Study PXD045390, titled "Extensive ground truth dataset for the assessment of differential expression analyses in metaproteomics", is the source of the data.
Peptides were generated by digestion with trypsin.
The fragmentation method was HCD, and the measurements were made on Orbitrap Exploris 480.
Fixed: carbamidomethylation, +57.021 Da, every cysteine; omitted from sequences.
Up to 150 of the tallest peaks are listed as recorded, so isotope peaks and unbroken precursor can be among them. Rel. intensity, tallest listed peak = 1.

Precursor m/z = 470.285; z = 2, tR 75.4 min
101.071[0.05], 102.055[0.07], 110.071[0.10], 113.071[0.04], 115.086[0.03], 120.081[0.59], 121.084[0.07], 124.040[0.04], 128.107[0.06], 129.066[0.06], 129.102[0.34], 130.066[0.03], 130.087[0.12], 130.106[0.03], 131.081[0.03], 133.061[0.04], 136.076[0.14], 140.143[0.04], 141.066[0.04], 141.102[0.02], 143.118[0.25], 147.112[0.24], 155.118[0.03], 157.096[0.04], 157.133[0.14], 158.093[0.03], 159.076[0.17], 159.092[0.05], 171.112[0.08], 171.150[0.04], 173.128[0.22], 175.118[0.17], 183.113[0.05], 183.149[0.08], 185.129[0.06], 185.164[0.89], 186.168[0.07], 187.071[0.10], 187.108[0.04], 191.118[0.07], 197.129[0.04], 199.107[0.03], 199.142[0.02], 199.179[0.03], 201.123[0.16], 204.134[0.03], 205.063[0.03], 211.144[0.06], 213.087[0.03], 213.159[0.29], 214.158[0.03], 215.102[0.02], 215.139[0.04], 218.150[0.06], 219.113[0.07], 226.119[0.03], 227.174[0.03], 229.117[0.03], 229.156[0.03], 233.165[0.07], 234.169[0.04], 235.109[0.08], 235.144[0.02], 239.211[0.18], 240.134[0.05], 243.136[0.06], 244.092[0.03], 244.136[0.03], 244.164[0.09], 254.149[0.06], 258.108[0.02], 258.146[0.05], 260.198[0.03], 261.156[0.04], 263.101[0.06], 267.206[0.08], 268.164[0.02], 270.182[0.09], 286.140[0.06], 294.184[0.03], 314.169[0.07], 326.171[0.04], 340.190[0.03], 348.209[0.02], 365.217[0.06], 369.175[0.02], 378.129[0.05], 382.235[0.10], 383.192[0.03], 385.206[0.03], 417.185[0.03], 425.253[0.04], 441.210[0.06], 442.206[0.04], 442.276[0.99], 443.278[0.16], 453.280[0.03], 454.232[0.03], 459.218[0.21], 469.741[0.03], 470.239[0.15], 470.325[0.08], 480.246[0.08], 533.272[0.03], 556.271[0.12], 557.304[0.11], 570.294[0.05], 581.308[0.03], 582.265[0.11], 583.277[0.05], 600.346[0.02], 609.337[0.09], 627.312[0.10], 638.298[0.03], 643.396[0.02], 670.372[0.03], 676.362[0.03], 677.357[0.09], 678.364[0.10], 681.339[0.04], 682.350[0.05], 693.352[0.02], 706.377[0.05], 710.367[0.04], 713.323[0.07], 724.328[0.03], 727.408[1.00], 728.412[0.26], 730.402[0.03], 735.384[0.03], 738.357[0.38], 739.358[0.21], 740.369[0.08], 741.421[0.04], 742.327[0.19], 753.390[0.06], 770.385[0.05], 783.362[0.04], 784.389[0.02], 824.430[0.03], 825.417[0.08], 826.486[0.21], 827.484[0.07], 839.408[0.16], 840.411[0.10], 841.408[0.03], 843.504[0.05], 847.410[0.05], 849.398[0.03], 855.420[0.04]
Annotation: 158.093 = y1-NH3 | 175.118 = y1 | 185.164 = a2 | 186.168 = a2 isotope | 213.159 = b2 | 268.164 = int. PGL | 270.182 = b3 | 286.140 = int. GID | 326.171 = int. IDP | 383.192 = int. GIDP | 385.206 = int. VGID | 425.253 = y4-NH3 | 442.276 = y4 | 443.278 = y4 isotope | 557.304 = y5 | 727.408 = y7 | 728.412 = y7 isotope | 826.486 = y8 | 827.484 = y8 isotope
Rank 1: IVGIDPGLR - high, 98%
Modifications: none | Formula: C42H74N12O12
Probable second peptide in the scan: KNSEPLDFDFAK (3+), giving 147.112 = y1 | 218.150 = y2 | 365.217 = y3 | 459.218 = b4 | 480.246 = y4 | 556.271 = b5 | 627.312 = y5 | 855.420 = y7